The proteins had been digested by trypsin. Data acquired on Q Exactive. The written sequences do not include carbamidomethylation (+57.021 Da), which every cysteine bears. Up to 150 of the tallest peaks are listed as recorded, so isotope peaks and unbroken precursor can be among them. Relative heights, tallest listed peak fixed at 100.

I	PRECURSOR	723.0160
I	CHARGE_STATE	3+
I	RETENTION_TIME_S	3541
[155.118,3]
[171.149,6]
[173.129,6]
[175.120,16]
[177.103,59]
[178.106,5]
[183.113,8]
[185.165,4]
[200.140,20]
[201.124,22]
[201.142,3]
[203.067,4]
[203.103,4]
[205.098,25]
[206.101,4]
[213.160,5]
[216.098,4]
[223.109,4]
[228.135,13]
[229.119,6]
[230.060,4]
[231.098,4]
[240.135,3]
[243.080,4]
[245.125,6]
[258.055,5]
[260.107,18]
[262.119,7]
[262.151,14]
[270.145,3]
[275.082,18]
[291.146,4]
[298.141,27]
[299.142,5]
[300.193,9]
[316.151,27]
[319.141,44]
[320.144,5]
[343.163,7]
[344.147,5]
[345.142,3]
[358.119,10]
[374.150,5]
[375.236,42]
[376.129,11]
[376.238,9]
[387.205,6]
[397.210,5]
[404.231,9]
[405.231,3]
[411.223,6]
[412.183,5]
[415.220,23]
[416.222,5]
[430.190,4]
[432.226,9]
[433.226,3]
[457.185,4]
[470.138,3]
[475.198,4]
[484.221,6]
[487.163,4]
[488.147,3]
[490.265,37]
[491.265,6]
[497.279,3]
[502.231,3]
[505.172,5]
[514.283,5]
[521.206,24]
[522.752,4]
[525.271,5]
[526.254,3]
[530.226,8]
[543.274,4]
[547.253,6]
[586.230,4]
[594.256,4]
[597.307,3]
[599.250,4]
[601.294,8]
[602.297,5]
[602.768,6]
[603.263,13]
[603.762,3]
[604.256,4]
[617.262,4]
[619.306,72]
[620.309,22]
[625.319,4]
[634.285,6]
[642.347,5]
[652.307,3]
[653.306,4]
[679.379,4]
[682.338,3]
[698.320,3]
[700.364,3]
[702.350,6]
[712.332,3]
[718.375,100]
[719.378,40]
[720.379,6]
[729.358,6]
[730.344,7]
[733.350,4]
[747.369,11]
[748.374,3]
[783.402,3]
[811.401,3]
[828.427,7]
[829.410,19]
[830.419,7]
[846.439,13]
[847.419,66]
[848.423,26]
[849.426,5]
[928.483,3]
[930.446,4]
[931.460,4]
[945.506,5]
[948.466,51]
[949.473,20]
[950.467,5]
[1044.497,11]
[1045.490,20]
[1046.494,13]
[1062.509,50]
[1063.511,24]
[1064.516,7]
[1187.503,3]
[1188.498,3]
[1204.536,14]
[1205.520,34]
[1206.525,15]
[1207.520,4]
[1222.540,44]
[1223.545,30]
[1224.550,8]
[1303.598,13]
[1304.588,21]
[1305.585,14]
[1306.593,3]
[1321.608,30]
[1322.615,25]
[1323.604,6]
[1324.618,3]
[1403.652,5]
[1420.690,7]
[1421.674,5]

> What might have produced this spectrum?
GFNIDSLVVCNTEVEDLSR
Chance of being right: 0.99

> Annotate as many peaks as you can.
y1 at 175.120, y2 at 262.151, y3 at 375.236, y4 at 490.265, y5 at 619.306, y6 at 718.375, y7 at 847.419, y8 at 948.466, y9 at 1062.509, y10 at 1222.540, y11 at 1321.608, y12 at 1420.690, b2 at 205.098, b3 at 319.141, b4 at 432.226, b5 at 547.253, b6 at 634.285, b7 at 747.369, b8 at 846.439, b9 at 945.506, y2-NH3 at 245.125, y5-H2O at 601.294, y6-H2O at 700.364, y9-H2O at 1044.497, y9-NH3 at 1045.490, y9-H2O²⁺ at 522.752, y10-H2O at 1204.536, y10-NH3 at 1205.520, y10-H2O²⁺ at 602.768, y10-NH3²⁺ at 603.263, y11-NH3 at 1304.588, y11-H2O²⁺ at 652.307, y12-NH3 at 1403.652, b5-NH3 at 530.226, b6-NH3 at 617.262, b7-H2O at 729.358, b7-NH3 at 730.344, b8-H2O at 828.427, b8-NH3 at 829.410, b9-NH3 at 928.483, b12-NH3 at 1303.598, a2 at 177.103, a3 at 291.146, a4 at 404.231, a7 at 719.378, internal-SL-CO at 173.129, internal-SL-H2O at 183.113, internal-LV-CO at 185.165, internal-NI-CO at 200.140, internal-SL at 201.124, internal-DS at 203.067, internal-TE-CO at 203.103, internal-LV at 213.160, internal-NT at 216.098, internal-NI at 228.135, internal-ID at 229.119, internal-TE at 231.098, internal-VC at 260.107, internal-FN at 262.119, internal-CN at 275.082, internal-IDS-H2O at 298.141, internal-SLV at 300.193, internal-IDS at 316.151, internal-NID at 343.163, internal-VED at 344.147, internal-NTE at 345.142, internal-CNT-H2O at 358.119, internal-VCN at 374.150, internal-CNT at 376.129, internal-DSLV at 415.220, internal-VCNT at 475.198, internal-CNTE at 505.172, a2 M+1 at 178.106, internal-NI-CO M+1 at 201.142, b2 M+1 at 206.101, internal-IDS-H2O M+1 at 299.142, b3 M+1 at 320.144, y3 M+1 at 376.238, a4 M+1 at 405.231, internal-DSLV M+1 at 416.222, b4 M+1 at 433.226, y4 M+1 at 491.265, y5-H2O M+1 at 602.297, y10-NH3²⁺ M+1 at 603.762, y5 M+1 at 620.309, a7 M+1 at 720.379, b7 M+1 at 748.374, b8-NH3 M+1 at 830.419, y7 M+1 at 848.423, y7 M+2 at 849.426, y8 M+1 at 949.473, y9-NH3 M+1 at 1046.494, y9 M+1 at 1063.511, y9 M+2 at 1064.516, y10-NH3 M+1 at 1206.525, y10-NH3 M+2 at 1207.520, y10 M+1 at 1223.545, y10 M+2 at 1224.550, y11-NH3 M+1 at 1305.585, y11-NH3 M+2 at 1306.593, y11 M+1 at 1322.615

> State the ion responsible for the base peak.
The peak at m/z 718.375 belongs to y6, i.e. the last 6 residues (VEDLSR), charge 1+.

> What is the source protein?
ACT domain-containing protein (FUG_LOCUS356271, A0A2H3FG69, Gibberella zeae), residues 102 to 120.

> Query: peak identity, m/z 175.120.
The peak at m/z 175.120 is assigned to y1, which represents the last residue (R), charge 1+.

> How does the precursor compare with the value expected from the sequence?
m/z (calc) = 723.0160; error = -0.1 ppm.